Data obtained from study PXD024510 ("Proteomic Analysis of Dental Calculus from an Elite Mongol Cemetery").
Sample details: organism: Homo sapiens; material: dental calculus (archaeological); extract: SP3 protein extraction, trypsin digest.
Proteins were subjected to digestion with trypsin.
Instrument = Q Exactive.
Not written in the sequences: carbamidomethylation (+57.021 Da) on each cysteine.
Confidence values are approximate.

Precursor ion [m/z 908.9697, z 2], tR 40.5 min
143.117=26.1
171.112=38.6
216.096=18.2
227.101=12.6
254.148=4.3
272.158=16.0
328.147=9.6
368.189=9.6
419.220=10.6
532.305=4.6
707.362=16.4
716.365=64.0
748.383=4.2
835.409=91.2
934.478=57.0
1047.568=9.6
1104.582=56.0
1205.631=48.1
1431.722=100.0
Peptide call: AVTNPETGLVSTDLSGQK (0.99)
Calculated monoisotopic mass: 1815.9214 Da
Share of listed intensity explained: 100%
Observed mass: 1815.925 Da
Order not shown by the fragments: A1-V2, P5-E6, T12-D13, S15-K18
Labelled peaks: 1431.722 [y14], 835.409 [y8], 716.365 [y14++], 934.478 [y9], 1104.582 [y11], 1205.631 [y12], 171.112 [b2], 143.117 [a2], 216.096 [internal TN], 707.362 [y14-H2O++], 272.158 [b3], 227.101 [internal PE], 419.220 [y4], 368.189 [b4-H2O], 328.147 [internal PET], 1047.568 [y10], 532.305 [y5], 254.148 [b3-H2O], 748.383 [y7]